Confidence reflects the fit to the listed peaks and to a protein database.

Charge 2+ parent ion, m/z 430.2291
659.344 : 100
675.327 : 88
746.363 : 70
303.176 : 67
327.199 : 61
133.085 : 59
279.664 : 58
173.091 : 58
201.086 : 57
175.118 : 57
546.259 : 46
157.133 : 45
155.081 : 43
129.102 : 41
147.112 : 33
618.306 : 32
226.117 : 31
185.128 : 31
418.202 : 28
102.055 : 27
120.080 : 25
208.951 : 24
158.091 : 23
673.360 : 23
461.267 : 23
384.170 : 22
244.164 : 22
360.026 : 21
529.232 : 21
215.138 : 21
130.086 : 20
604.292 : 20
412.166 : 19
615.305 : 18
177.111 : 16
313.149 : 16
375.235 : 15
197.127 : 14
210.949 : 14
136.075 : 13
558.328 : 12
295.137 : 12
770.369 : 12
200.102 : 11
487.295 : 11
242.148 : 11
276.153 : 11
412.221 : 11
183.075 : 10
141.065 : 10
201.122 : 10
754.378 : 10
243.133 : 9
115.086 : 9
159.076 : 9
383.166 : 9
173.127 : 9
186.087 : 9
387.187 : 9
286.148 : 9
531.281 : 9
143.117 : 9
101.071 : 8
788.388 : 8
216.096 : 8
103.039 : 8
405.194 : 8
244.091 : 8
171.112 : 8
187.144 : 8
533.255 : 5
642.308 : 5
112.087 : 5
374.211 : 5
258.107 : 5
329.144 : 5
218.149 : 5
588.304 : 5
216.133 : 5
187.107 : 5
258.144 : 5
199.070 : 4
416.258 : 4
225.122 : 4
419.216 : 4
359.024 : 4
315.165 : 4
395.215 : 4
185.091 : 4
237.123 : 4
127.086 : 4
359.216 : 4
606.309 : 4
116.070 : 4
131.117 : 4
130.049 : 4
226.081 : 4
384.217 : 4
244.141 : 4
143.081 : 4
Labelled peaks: 147.112 -> y(1) +K | 276.153 -> y(2) +E | 405.194 -> y(3) +E | 533.255 -> y(4) +Q | 604.292 -> y(5) +A | 675.327 -> y(6) +A | 746.363 -> y(7) +A | 185.128 -> b(2) +IA | 327.199 -> b(4) +AA | 129.102 -> y(1)-H2O | 130.086 -> y(1)-NH3 | 258.144 -> y(2)-H2O | 387.187 -> y(3)-H2O | 157.133 -> a(2) | 329.144 -> internal-AQE | 101.071 -> Q immonium | 102.055 -> E immonium
Top candidate: IAAAQEEK
Conf.: near certain, 99%
Alternative assignments: none
Modified residues: none
Molecular formula: C36H62N10O14
Theoretical neutral mass: 858.4447 Da
Error: -1.2 ppm
Intensity explained: 26%
Bonds covered: 7 of 7
Protein: Corrinoid adenosyltransferase (VC_1040, Q9KT65)
Species: Vibrio cholerae
Order not shown by the fragments: none

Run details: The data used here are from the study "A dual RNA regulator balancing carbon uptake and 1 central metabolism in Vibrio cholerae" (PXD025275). Sample source (organism): Vibrio cholerae O1 biovar El Tor str. N16961. Co-immunoprecipitation proteomics to identify proteins binding the small protein VcdP in Vibrio cholerae. Wild-type cells carrying an empty vector control or a SPA-tagged VcdP over-expression plasmid were pulled down with anti-FLAG antibody, in three replicates each. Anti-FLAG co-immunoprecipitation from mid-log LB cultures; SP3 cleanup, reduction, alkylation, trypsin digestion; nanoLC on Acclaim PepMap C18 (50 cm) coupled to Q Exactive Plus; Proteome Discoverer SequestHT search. Experimental condition: material: cell lysate immunoprecipitate; genotype: wild type with SPA-tagged vcdP over-expression plasmid; treatment: anti-FLAG pull-down; medium: LB; time: mid-log phase. Proteolysis: trypsin. Instrument: Q Exactive Plus; fragmentation: HCD.